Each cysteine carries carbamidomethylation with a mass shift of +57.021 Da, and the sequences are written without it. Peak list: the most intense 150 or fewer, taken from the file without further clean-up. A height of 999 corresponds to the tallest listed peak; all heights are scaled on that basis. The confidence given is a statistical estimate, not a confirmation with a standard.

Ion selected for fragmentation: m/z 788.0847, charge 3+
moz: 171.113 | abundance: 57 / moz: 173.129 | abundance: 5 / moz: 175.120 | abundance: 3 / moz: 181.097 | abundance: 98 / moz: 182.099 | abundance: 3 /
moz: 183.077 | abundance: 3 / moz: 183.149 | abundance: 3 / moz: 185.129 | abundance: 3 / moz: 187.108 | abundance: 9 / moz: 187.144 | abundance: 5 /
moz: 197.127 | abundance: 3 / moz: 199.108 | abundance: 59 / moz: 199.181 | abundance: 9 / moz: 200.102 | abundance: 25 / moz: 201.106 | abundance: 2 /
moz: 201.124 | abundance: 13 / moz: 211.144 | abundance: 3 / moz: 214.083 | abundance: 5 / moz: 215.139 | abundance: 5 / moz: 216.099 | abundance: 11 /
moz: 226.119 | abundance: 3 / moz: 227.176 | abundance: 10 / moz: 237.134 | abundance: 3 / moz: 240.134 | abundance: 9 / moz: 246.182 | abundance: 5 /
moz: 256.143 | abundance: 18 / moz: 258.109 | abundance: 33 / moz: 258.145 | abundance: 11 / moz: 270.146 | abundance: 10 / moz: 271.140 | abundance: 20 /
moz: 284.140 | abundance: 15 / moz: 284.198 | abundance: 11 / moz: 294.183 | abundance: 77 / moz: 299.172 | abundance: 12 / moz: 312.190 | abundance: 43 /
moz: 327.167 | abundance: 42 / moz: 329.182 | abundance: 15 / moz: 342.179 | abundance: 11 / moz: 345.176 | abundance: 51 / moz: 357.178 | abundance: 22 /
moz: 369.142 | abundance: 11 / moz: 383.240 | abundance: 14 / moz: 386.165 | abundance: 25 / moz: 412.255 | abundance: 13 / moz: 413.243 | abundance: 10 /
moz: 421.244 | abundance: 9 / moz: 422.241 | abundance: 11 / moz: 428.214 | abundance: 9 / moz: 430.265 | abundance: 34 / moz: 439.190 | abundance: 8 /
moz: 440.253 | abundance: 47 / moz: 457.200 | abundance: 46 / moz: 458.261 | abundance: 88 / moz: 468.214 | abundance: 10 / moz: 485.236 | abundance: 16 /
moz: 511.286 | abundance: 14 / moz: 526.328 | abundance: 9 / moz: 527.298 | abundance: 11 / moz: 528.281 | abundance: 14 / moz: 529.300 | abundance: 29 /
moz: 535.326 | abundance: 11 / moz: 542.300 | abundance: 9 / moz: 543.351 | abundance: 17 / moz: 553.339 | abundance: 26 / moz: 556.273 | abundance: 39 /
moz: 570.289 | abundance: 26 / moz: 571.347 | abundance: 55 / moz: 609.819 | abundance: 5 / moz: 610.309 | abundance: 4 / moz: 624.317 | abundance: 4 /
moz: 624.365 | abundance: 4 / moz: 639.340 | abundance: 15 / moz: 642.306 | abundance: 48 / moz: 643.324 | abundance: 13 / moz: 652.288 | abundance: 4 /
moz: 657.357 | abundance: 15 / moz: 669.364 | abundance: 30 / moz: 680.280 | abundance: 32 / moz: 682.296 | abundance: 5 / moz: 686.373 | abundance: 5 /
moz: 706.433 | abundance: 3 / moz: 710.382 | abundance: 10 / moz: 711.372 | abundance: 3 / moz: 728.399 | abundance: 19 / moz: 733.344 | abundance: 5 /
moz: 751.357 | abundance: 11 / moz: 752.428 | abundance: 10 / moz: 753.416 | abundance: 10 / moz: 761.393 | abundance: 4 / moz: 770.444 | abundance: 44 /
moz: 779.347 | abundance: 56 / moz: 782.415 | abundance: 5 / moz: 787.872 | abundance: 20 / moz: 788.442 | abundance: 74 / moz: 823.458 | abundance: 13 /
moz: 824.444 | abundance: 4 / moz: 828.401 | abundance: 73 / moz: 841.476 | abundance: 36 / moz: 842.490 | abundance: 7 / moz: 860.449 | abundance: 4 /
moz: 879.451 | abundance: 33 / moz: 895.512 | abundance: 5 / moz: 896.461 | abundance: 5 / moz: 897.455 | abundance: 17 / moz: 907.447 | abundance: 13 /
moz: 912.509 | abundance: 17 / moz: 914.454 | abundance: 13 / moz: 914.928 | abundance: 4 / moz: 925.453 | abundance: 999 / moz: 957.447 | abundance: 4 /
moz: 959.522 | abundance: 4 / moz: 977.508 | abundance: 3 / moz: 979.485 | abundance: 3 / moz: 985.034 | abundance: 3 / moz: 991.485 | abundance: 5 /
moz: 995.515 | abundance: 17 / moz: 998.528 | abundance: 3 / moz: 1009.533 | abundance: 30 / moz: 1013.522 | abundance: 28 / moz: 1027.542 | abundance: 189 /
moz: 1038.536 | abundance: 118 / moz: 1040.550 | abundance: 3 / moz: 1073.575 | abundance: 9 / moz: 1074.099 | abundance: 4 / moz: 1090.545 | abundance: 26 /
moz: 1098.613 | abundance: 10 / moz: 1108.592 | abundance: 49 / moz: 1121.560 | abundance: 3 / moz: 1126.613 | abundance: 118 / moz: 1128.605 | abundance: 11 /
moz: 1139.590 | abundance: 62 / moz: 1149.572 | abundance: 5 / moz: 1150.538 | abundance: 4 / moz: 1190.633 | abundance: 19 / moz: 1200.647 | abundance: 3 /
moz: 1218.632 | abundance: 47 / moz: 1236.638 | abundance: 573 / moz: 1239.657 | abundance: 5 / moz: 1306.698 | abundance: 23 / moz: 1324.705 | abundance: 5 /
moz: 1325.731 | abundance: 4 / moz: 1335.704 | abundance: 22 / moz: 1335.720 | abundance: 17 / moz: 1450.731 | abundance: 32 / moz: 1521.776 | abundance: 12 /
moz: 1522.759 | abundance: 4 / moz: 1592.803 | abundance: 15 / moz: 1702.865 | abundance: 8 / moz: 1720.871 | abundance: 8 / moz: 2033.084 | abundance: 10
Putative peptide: IGSSLIAQAADVPTLPWS(+27.99)GSHVK, 80%; alternatively IGSSLIAQAADVPTLPWSGS(+27.99)HVK, 10%
Observed mass: 2361.232 Da
Peak annotations (first sequence): [(171.113, "b_2"), (173.129, "SL-CO internal"), (181.097, "PT-H2O internal"), (182.099, "PT-H2O internal M+1"), (183.149, "LP-CO internal"), (185.129, "IA internal"), (187.144, "TL-CO internal"), (197.127, "VP internal"), (199.108, "PT internal"), (199.181, "LI-CO internal"), (200.102, "AQ internal"), (201.106, "AQ internal M+1"), (201.124, "SL internal"), (211.144, "LP internal"), (215.139, "TL internal"), (227.176, "LI internal"), (237.134, "HV internal"), (240.134, "b_3-H2O"), (246.182, "y_2"), (256.143, "PW-CO internal"), (258.109, "AAD internal"), (258.145, "b_3"), (271.140, "AQA internal"), (284.140, "PW internal"), (294.183, "PTL-H2O internal"), (312.190, "PTL internal"), (327.167, "b_4-H2O"), (342.179, "AQAA internal"), (345.176, "b_4"), (357.178, "AADV internal"), (383.240, "y_3"), (386.165, "QAAD internal"), (430.265, "a_5"), (440.253, "b_5-H2O"), (458.261, "b_5"), (527.298, "y_5"), (543.351, "a_6"), (553.339, "b_6-H2O"), (570.289, "y_10++"), (571.347, "b_6"), (609.819, "y_11-H2O++"), (610.309, "y_11-NH3++"), (624.317, "y_6-H2O"), (624.365, "b_7-H2O"), (680.280, "PWS(+27.99)GSH internal"), (752.428, "b_8-H2O"), (753.416, "b_8-NH3"), (761.393, "y_14++"), (770.444, "b_8"), (782.415, "p-NH3+++"), (823.458, "b_9-H2O"), (824.444, "b_9-NH3"), (828.401, "y_7"), (841.476, "b_9"), (896.461, "y_17++"), (907.447, "y_8-H2O"), (912.509, "b_10"), (925.453, "y_8"), (1009.533, "y_19++"), (1027.542, "b_11"), (1038.536, "y_9"), (1098.613, "a_12"), (1121.560, "y_10-H2O"), (1126.613, "b_12"), (1139.590, "y_10"), (1218.632, "y_11-H2O"), (1236.638, "y_11"), (1306.698, "b_14-H2O"), (1324.705, "b_14"), (1335.704, "y_12"), (1450.731, "y_13"), (1521.776, "y_14"), (1592.803, "y_15"), (1702.865, "y_16-H2O"), (1720.871, "y_16")]

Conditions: Sample origin: Arabidopsis thaliana. The sample: strain: Col-0; material: root; treatment: biotin 150 µM, 1 h; extract: streptavidin pull-down of biotinylated proteins. The protease here was trypsin. MS/MS acquired on Q Exactive HF. Fragment m/z values are singly charged equivalents where a charge could be assigned, and as recorded otherwise.